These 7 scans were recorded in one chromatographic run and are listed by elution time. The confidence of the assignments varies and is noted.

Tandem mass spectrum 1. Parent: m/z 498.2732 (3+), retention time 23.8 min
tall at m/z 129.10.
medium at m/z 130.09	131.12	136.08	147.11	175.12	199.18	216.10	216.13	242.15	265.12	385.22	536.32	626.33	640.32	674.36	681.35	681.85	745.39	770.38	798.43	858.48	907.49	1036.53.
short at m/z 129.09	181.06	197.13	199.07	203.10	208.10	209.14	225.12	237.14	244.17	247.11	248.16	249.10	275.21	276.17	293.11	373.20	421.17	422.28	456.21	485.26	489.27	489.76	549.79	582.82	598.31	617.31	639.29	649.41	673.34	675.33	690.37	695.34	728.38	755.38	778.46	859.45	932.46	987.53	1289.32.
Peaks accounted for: none made
Suggested sequence: unknown

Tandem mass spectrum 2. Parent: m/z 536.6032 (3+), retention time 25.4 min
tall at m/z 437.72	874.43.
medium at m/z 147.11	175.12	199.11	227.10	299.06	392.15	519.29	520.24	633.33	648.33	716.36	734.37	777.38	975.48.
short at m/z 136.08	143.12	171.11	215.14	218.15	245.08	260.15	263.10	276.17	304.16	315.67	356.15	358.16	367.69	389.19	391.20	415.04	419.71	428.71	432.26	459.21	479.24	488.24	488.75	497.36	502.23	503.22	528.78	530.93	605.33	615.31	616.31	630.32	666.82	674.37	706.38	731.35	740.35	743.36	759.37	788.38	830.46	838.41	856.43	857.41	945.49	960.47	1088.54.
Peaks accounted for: none made
Suggested sequence: unidentified

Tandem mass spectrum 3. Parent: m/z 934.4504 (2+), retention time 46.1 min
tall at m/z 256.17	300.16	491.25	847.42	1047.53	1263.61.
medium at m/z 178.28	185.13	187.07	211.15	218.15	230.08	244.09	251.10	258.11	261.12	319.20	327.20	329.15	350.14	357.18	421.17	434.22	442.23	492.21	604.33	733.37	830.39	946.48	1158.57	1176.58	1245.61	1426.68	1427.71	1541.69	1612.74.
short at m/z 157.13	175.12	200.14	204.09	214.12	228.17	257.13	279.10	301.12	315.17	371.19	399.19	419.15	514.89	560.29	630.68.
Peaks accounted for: 157.13 is int AI-CO; 185.13 is int AI; 187.07 is int AD; 200.14 is y2-H2O; 214.12 is int VN; 218.15 is y2; 228.17 is a3; 244.09 is int NE; 251.10 is int YS; 256.17 is b3; 279.10 is int DY; 300.16 is int IAD; 319.20 is y3; 327.20 is b4; 350.14 is int ADY; 357.18 is int NEL; 434.22 is y4; 442.23 is b5; 491.25 is y5; 604.33 is y6; 733.37 is y7; 830.39 is y8-NH3; 847.42 is y8; 946.48 is y9; 1047.53 is y10; 1158.57 is y11-H2O; 1176.58 is y11; 1245.61 is y12-H2O; 1263.61 is y12; 1426.68 is y13; 1541.69 is y14; 1612.74 is y15
Suggested sequence: AAIADYSETVNELGDTAK
Assignment confidence: high, 99%
Error: +0.8 ppm

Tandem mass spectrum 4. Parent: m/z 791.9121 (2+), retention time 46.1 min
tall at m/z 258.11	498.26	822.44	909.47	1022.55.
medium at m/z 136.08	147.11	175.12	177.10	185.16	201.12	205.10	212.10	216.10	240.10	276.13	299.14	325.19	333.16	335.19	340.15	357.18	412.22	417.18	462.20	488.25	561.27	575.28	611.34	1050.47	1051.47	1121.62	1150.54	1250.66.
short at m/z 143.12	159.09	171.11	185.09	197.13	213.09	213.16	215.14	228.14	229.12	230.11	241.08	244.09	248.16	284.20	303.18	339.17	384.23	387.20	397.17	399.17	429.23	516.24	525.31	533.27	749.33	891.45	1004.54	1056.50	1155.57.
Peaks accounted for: none made
Suggested sequence: no confident match

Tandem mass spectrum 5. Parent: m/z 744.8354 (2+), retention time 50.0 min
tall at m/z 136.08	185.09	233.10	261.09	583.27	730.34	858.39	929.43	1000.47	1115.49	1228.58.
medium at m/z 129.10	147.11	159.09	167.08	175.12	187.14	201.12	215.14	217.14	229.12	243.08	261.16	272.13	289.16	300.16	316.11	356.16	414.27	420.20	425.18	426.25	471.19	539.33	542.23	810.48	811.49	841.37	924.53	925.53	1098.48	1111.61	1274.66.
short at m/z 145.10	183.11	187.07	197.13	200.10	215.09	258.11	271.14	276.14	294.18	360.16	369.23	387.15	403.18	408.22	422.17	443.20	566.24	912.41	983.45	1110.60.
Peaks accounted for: none made
Suggested sequence: unidentified

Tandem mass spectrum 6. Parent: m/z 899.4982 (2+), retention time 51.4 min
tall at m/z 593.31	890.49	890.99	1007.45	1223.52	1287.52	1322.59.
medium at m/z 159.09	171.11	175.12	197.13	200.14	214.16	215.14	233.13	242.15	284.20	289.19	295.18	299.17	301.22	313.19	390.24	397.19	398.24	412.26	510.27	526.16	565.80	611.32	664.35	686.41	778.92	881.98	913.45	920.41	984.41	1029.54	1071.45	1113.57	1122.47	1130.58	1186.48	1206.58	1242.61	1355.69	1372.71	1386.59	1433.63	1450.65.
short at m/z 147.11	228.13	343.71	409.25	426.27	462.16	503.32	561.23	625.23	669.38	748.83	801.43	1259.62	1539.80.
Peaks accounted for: none made
Suggested sequence: none found

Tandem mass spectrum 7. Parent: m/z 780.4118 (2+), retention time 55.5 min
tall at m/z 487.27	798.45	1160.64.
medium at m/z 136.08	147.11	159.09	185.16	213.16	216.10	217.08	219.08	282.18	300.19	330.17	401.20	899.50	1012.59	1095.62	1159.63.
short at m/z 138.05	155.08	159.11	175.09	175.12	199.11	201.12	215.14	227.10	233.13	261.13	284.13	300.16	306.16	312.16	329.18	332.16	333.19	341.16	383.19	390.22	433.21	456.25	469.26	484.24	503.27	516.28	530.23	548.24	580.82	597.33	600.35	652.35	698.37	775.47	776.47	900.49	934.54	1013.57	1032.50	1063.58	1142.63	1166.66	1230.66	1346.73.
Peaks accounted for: 147.11 is y1; 155.08 is int PG; 159.09 is imm. W; 199.11 is int TP; 215.14 is int IT; 217.08 is b2; 219.08 is int AM[Oxidation]; 233.13 is int M[Oxidation]I-CO; 261.13 is int M[Oxidation]I; 300.16 is int N[Deamidated]LA; 312.16 is b3-H2O; 330.17 is b3; 332.16 is int LAM[Oxidation]; 333.19 is y2; 341.16 is int PGW; 383.19 is b4-H2O; 390.22 is y3; 401.20 is b4; 433.21 is int AM[Oxidation]IT; 469.26 is y4-H2O; 484.24 is b5-CH4SO; 487.27 is y4; 530.23 is b5-H2O; 548.24 is b5; 597.33 is b6-CH4SO; 600.35 is y5; 652.35 is int PTLPGW; 698.37 is b7-CH4SO; 798.45 is y7; 899.50 is y8; 1012.59 is y9; 1095.62 is y10-CH4SO; 1159.63 is y10; 1166.66 is y11-CH4SO; 1230.66 is y11
Suggested sequence: TN[Deamidated]LAM[Oxidation]ITPTLPGWK
Assignment confidence: high, 98%
Error: +1.6 ppm

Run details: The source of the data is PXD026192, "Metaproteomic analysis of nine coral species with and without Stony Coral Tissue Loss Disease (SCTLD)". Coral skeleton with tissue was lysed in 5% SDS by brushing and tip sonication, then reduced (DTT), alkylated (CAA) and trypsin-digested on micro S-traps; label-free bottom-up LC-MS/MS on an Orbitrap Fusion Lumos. The digesting enzyme was trypsin. Acquired on Orbitrap Fusion Lumos.